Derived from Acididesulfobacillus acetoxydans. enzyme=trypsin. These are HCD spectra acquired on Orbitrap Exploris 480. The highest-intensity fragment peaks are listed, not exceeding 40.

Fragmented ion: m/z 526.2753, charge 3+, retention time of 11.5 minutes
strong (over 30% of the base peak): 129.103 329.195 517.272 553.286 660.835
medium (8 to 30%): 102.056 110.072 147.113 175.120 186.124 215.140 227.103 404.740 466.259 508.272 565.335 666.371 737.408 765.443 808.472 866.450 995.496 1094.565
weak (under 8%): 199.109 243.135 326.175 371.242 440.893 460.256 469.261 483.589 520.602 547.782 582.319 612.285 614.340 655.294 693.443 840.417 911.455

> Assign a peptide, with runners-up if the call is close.
* AGKPEVEEALSHPGR [99%]

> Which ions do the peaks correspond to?
immonium E: 102.056
immonium H: 110.072
y1: 175.120
GK internal: 186.124
PE-CO internal: 199.109
PE internal: 227.103
PEV internal: 326.175
y3: 329.195
y12+++: 440.893
y4: 466.259
y13+++: 483.589
prec-NH3+++: 520.602
y10++: 547.782
y5: 553.286
PEVEEA internal: 655.294
y12++: 660.835
y6: 666.371
y7: 737.408
b8: 840.417
y8: 866.450
b9: 911.455
y9: 995.496
y10: 1094.565